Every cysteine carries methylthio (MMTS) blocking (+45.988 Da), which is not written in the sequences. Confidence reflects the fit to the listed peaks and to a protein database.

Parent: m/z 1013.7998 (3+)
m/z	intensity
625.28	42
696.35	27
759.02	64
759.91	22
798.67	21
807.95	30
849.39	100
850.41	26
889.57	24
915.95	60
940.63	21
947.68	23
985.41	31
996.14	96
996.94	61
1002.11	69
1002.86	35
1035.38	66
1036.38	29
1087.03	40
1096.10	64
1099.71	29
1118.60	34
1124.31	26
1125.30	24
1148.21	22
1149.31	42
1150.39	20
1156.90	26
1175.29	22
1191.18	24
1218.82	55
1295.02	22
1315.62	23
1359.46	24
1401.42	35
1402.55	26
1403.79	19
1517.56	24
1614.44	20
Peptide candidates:
- (-17.03)-QAIDDDSNQTAQMAAAYLNWPQATFASK | 90%
Formula: C132H195N35O46S; Calculated monoisotopic mass: 3038.3716 Da; Bond coverage: 10 of 27; Protein: Electron transfer flavoprotein subunit beta (BEMITA_LOCUS3692, A0A9P0EYD9); Protein positions: 123-150; Organism: Bemisia tabaci; Order not fixed by the main ion series: Q1-S7, Q9-T10, A11-M13, P21-T24, F25-K28
Ions assigned: b16-H2O++ 798.67; b16++ 807.95; y8 849.39; y8 iso1 850.41; b17++ 889.57; y17-H2O++ 940.63; y18++ 985.41; y9 1035.38; y9 iso1 1036.38; b20-H2O++ 1087.03; b20++ 1096.10; y20++ 1099.71; b11-H2O 1124.31; y10 1149.31; y10 iso1 1150.39; y21++ 1156.90; y22-H2O++ 1191.18; b24++ 1295.02; b13 1401.42; b13 iso1 1402.55; b16 1614.44

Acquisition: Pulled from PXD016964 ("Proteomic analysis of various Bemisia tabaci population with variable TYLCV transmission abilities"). Organism of origin: Bemisia tabaci. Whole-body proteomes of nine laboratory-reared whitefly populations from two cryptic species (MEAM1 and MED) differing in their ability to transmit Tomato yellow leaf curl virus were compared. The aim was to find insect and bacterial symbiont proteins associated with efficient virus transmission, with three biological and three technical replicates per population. Sample details: material: whole adult insects; medium: cotton seedlings. The proteins underwent trypsin digestion. Instrument = LTQ Orbitrap Velos. MS2 resolution: low (0.5 m/z tolerance).